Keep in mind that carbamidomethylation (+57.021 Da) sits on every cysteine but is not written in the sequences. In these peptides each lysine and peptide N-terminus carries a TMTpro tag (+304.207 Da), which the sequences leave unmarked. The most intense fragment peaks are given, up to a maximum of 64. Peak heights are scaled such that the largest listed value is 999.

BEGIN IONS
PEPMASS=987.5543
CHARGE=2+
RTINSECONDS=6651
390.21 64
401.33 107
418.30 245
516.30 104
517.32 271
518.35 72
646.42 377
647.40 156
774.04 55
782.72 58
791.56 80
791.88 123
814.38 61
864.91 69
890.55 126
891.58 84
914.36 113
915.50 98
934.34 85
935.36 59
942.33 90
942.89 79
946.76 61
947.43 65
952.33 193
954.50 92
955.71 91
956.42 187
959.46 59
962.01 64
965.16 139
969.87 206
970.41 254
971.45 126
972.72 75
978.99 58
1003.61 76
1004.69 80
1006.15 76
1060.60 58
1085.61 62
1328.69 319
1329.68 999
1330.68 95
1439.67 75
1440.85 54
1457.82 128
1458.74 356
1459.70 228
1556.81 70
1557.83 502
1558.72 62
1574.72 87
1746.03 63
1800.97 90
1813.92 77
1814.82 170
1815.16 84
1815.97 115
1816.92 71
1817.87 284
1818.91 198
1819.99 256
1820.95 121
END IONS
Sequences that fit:
  LVEPFLGPWDDLLR | 99%
PTMs: only the fixed ones | Chemical formula: C88[13C]7H145N19[15N]2O24 | Error: -0.3 ppm | Explained intensity: 36% | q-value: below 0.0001 | Measured neutral mass: 1973.094 Da | Residues whose order the peaks leave open: P4-F5, P8-D10, L12-R14
Fragment assignments: y3 401.33; y4 516.30; y7 914.36; y8 971.45; y11 1328.69; y12 1457.82; y13 1556.81; b1 418.30; b2 517.32; b3 646.42; b5 890.55; b6 1003.61; b7 1060.60; b10 1458.74; y8-17 954.50; y12-18 1439.67; a1 390.21; b2 iso1 518.35; b3 iso1 647.40; b5 iso1 891.58; b10 iso1 1459.70

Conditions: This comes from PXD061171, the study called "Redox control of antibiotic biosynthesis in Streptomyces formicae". Sampled organism(s): Streptomyces formicae. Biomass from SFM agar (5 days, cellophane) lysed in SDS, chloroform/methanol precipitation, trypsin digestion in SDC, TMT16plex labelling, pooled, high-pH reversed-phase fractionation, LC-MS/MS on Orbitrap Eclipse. Recorded for this sample: material: whole-cell biomass; medium: SFM agar; time: 5 days growth. Enzyme used for proteolysis: trypsin. Fragmentation was carried out by CID, with Orbitrap Eclipse as the instrument. Fragments were measured at unit resolution, so match them within 0.5 m/z.